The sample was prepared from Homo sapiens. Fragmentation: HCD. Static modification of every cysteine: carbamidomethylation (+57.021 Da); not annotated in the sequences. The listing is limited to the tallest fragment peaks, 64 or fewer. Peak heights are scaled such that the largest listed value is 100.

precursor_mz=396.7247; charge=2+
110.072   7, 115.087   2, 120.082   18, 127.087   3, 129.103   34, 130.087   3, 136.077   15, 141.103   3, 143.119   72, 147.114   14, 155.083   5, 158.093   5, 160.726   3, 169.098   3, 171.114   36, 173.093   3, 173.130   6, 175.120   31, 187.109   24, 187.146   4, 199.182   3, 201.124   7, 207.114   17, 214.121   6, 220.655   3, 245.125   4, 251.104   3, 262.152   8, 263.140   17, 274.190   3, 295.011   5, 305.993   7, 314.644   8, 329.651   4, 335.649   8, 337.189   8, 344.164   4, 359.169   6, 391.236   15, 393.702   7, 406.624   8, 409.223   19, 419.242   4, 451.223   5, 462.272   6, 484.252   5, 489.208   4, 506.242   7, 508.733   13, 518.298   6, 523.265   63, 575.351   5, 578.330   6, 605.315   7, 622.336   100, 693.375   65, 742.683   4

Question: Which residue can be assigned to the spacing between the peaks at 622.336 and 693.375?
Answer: For a gap of 71.039, the match is alanine (A), with residue mass 71.037.

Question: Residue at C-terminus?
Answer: R, that is, arginine.

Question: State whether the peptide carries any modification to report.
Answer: None to report.

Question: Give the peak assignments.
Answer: 120.082 is imm. F; 143.119 is a2; 158.093 is y1-NH3; 171.114 is b2; 175.120 is y1; 214.121 is internal VN; 245.125 is y2-NH3; 262.152 is y2; 409.223 is y3; 506.242 is y4-NH3; 523.265 is y4; 622.336 is y5; 693.375 is y6

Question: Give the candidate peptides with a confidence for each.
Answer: VAVNFSR
Match probability: 99%

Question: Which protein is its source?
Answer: Zinc finger protein 483 (ZNF483, Q8TF39), residues 175 to 181.

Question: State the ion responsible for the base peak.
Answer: m/z 622.336 corresponds to y5, i.e. the last 5 residues (VNFSR), charge 1+.